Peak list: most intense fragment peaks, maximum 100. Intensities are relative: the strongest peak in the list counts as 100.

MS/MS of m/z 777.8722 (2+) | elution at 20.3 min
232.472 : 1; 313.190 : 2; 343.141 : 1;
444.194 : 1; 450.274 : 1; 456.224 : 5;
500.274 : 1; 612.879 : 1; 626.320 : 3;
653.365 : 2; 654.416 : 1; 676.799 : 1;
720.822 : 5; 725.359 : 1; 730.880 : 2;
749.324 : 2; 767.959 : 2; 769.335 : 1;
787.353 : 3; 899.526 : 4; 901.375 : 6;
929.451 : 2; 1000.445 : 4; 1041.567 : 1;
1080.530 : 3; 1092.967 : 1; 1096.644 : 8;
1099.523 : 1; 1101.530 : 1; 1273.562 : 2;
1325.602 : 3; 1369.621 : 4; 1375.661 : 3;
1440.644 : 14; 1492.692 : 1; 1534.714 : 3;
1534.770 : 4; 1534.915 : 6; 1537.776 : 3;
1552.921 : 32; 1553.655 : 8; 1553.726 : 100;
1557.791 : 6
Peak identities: 626.320 is y6, 901.375 is y8 +DC(+57.02), 1000.445 is y9 +V, 1099.523 is y10 +V, 1273.562 is y11 +C(+71.04), 456.224 is b4
Best hit: LPAC(+71.04)VVDC(+57.02)GTGYTK
Match probability: 40%

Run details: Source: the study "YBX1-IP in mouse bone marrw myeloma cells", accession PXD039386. This one is from Mus musculus. Digestion protease: trypsin. How were the spectra acquired? On Q Exactive HF, using CID.